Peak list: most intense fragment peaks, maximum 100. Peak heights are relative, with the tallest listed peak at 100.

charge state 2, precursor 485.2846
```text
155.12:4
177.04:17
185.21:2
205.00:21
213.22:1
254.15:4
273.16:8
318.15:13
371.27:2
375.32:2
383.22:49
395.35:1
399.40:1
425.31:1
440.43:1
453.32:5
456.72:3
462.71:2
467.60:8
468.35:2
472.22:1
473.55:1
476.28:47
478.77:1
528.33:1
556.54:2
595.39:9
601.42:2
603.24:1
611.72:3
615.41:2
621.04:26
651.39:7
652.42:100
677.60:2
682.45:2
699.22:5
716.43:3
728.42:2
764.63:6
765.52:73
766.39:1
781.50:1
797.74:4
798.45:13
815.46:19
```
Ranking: {"GFLGNNIVK(+8)": 0.99}
Elemental formula: C38[13C]6H72N10[15N]2O12; Theoretical neutral mass: 968.5535 Da; Precursor error: +1.2 ppm; Backbone bonds with an ion: 6 of 8; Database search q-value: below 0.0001; Stretches of unproven order: N5-I7
Ion assignments:
mz,ion
155.12,y1
177.04,a2
205.00,b2
254.15,y2
318.15,b3
375.32,b4
383.22,y7^2+
456.72,y8^2+
476.28,precursor-H2O^2+
595.39,y5
652.42,y6
716.43,b7
765.52,y7
766.39,y7 13C
798.45,b8-NH3
815.46,b8

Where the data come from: Organism of origin: Staphylococcus aureus subsp. aureus str. Newman. Proteins were proteolysed with trypsin. Fragmentation = CID. Fragments were measured at unit resolution, so match them within 0.5 m/z.